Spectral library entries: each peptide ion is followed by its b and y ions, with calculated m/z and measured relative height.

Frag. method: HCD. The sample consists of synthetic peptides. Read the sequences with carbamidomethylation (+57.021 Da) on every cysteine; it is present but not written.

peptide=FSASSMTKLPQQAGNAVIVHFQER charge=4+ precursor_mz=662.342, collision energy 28
  175.119		7 y_1
  235.108		61 b_2
  304.162		3 y_2
  306.145		10 b_3
  358.677		14 y_5 2+
  393.177		9 b_4
  408.212		12 y_6 2+
  432.220		7 y_3
  464.754		13 y_7 2+
  477.242		2 b_9 2+
  490.260		2 y_13 3+
  514.288		10 y_8 2+
  549.806		6 y_9 2+
  565.297		38 y_15 3+
  579.289		20 y_4
  589.797		3 b_11 2+
  602.992		7 y_16 3+
  606.828		8 y_10 2+
  635.339		35 y_11 2+
  645.690		13 y_17 3+
  653.827		21 b_12 2+
  670.857		31 y_12 2+
  679.373		41 y_18 3+
  716.347		37 y_5
  723.053		33 y_19 3+
  734.886		22 y_13 2+
  752.064		55 y_20 3+
  781.074		81 y_21 3+
  781.735		79 b_22 3+
  798.916		4 y_14 2+
  804.753		96 y_22 3+
  810.396		8 b_16 2+
  815.416		33 y_6
  833.764		41 y_23 3+
  840.392		6 b_8
  847.442		100 y_15 2+
  903.984		22 y_16 2+
  928.500		36 y_7
  953.476		14 b_9
  968.032		4 y_17 2+
  1018.555		7 y_18 2+
  1027.568		12 y_8
  1098.605		4 y_9
  1269.670		5 y_11

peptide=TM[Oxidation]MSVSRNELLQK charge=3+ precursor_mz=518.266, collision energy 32
  147.113		36 y_1
  249.090		24 b_2
  275.171		6 y_2
  388.255		5 y_3
  494.283		8 y_8 2+
  501.340		4 y_4
  526.729		5 b_9 2+
  543.817		9 y_9 2+
  587.333		37 y_10 2+
  652.853		100 y_11 2+
  726.371		22 y_12 2+

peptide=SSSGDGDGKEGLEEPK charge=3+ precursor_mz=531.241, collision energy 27
  147.113		2 y_1
  175.071		22 b_2
  244.166		13 y_2
  373.208		1 y_3
  434.152		1 b_5
  493.761		11 y_9 2+
  551.275		1 y_10 2+
  579.786		15 y_11 2+
  637.299		10 y_12 2+
  665.810		35 y_13 2+
  672.356		4 y_6
  709.326		100 y_14 2+
  752.842		16 y_15 2+
  801.399		4 y_7
  986.515		1 y_9

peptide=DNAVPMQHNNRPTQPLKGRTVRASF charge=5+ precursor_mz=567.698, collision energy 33
  166.086		9 y_1
  230.077		100 b_2
  253.118		1 y_2
  301.114		54 b_3
  400.183		4 b_4
  411.247		3 y_11 3+
  447.251		2 y_8 2+
  511.299		5 y_9 2+
  519.967		1 y_14 3+
  572.001		3 y_15 3+
  616.367		13 y_11 2+
  648.029		31 y_17 3+
  680.396		5 y_12 2+
  693.715		69 y_18 3+
  730.920		1 y_13 2+
  736.402		95 y_19 3+
  779.447		12 y_14 2+
  780.082		58 y_20 3+
  812.433		53 y_21 3+

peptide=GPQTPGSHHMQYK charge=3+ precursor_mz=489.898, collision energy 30
  147.113		13 y_1
  155.081		27 b_2
  283.140		5 b_3
  310.176		13 y_2
  353.671		6 y_5 2+
  384.188		7 b_4
  422.200		6 y_6 2+
  438.235		5 y_3
  465.716		3 y_7 2+
  481.241		37 b_5
  494.227		13 y_8 2+
  538.262		4 b_6
  542.753		100 y_9 2+
  569.275		12 y_4
  593.277		44 y_10 2+
  657.306		6 y_11 2+
  843.393		2 y_6
  930.425		2 y_7
  987.447		8 y_8
  1084.499		12 y_9

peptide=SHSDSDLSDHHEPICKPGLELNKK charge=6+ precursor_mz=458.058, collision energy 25
  147.113		13 y_1
  225.098		35 b_2
  251.671		5 y_4 2+
  257.598		5 b_5 2+
  275.208		3 y_2
  300.183		6 y_8 3+
  312.130		8 b_3
  315.112		7 b_6 2+
  371.654		1 b_7 2+
  389.251		7 y_3
  396.225		5 y_10 3+
  427.157		27 b_4
  433.920		2 y_11 3+
  449.771		28 y_8 2+
  466.271		53 y_12 3+
  502.335		5 y_4
  513.819		4 y_9 2+
  514.189		23 b_5
  554.971		5 y_14 3+
  593.834		32 y_10 2+
  600.658		14 y_15 3+
  629.216		100 b_6
  639.000		6 y_16 3+
  668.011		29 y_17 3+
  698.903		33 y_12 2+
  742.300		5 b_7
  763.424		2 y_13 2+
  898.536		11 y_8

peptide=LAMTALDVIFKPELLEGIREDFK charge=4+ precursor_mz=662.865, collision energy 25
  147.113		2 y_1
  185.128		35 b_2
  294.181		20 y_2
  316.169		4 b_3
  417.217		3 b_4
  432.732		1 y_7 2+
  488.254		3 b_5
  574.314		1 y_14 3+
  610.338		1 y_10 2+
  645.031		4 y_16 3+
  683.374		6 y_17 3+
  721.068		15 y_18 3+
  723.385		5 y_12 2+
  744.747		25 y_19 3+
  778.430		52 y_20 3+
  787.433		2 y_13 2+
  815.433		1 b_8
  822.110		100 y_21 3+
  845.789		35 y_22 3+
  860.967		5 y_14 2+
  917.509		5 y_15 2+
  967.043		3 y_16 2+
  1024.557		3 y_17 2+
  1081.099		3 y_18 2+
  1116.617		1 y_19 2+
  1167.141		1 y_20 2+

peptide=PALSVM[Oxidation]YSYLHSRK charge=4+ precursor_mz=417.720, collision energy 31
  147.113		17 y_1
  169.097		25 b_2
  264.156		13 y_4 2+
  282.181		23 b_3
  320.698		7 y_5 2+
  369.213		38 b_4
  390.246		28 y_3
  402.230		42 y_6 2+
  445.746		51 y_7 2+
  468.282		41 b_5
  527.277		100 y_8 2+
  600.795		19 y_9 2+
  640.389		19 y_5
  803.452		15 y_6
  890.484		14 y_7

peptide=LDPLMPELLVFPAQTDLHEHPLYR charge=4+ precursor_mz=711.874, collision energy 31
  175.119		6 y_1
  229.118		13 b_2
  326.171		12 b_3
  439.255		5 b_4
  526.267		35 y_13 3+
  532.785		4 y_8 2+
  548.319		13 y_4
  570.296		10 b_5
  575.290		17 y_14 3+
  590.299		3 y_9 2+
  608.313		3 y_15 3+
  640.823		4 y_10 2+
  685.378		8 y_5
  704.852		8 y_11 2+
  740.371		14 y_12 2+
  759.067		5 y_19 3+
  788.897		100 y_13 2+
  862.431		38 y_14 2+
  909.475		12 b_8
  911.965		12 y_15 2+
  951.480		6 y_7
  968.507		6 y_16 2+
  1022.559		6 b_9
  1121.627		4 b_10
  1138.097		4 y_19 2+
  1280.638		3 y_10

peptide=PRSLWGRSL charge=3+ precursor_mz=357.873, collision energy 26
  127.584		1 b_2 2+
  132.102		1 y_1
  171.100		6 b_3 2+
  219.134		2 y_2
  227.642		3 b_4 2+
  254.161		9 b_2
  309.672		3 y_5 2+
  320.682		9 b_5 2+
  341.193		21 b_3
  349.193		1 b_6 2+
  375.235		2 y_3
  432.257		100 y_4
  454.277		51 b_4
  470.759		1 b_8 2+
  487.780		8 y_8 2+
  618.336		41 y_5
  640.357		1 b_5
  731.420		1 y_6
  818.452		1 y_7